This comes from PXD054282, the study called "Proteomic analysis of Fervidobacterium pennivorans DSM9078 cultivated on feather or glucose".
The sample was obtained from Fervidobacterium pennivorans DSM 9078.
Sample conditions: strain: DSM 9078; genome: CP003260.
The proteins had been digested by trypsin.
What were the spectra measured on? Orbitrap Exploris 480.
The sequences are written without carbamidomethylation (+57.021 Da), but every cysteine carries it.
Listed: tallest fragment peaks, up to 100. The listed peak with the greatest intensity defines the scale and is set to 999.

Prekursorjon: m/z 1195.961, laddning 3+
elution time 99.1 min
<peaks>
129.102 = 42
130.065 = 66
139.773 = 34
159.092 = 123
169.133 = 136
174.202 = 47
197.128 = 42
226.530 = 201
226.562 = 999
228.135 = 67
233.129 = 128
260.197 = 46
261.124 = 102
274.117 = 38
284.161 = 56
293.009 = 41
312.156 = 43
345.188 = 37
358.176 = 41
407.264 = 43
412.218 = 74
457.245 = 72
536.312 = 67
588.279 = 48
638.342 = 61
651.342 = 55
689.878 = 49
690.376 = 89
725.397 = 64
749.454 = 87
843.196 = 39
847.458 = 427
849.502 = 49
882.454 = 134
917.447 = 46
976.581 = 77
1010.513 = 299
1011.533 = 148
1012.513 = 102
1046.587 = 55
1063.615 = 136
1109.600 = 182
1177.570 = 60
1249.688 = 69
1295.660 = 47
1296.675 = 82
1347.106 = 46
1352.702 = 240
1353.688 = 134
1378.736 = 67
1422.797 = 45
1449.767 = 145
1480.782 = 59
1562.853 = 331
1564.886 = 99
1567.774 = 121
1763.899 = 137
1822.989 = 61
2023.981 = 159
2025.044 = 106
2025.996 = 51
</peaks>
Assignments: [(260.197, "y2 +LK"), (407.264, "y3 +F"), (536.312, "y4 +E"), (651.342, "y5 +D"), (847.458, "y7 +PV"), (1010.513, "y8 +Y"), (1109.600, "y9 +V"), (1295.660, "y10 +W"), (1352.702, "y11 +G"), (1567.774, "y13 +SQ"), (1763.899, "y15 +PV"), (882.454, "y15(2+)"), (2023.981, "y17 +PY"), (1012.513, "y17(2+)"), (749.454, "b7"), (976.581, "b9 +VQ"), (1063.615, "b10 +S"), (1249.688, "b11 +W"), (1378.736, "b12 +E"), (689.878, "b12(2+)"), (1449.767, "b13 +A"), (725.397, "b13(2+)"), (1562.853, "b14 +L"), (1822.989, "b16 +PY"), (129.102, "y1-H2O"), (1046.587, "b10-NH3"), (169.133, "internal PV-CO"), (197.128, "internal PV"), (228.135, "internal VQ"), (233.129, "internal PY-CO"), (261.124, "internal PY"), (274.117, "internal SW"), (284.161, "internal PVS"), (312.156, "internal PDV"), (358.176, "internal PYP"), (412.218, "internal PVSQ"), (457.245, "internal PYPV"), (159.092, "Imm-W")]
Candidate sequences:
  KPLPDVVVQSWEALPYPVSQGWVYPVDEFLK (prob. 99%)
Modified residues: none | Formula: C173H253N37O46 | Theoretical neutral mass: 3584.8595 Da | Intensity explained: 62% | Precursor neutral mass: 3584.861 Da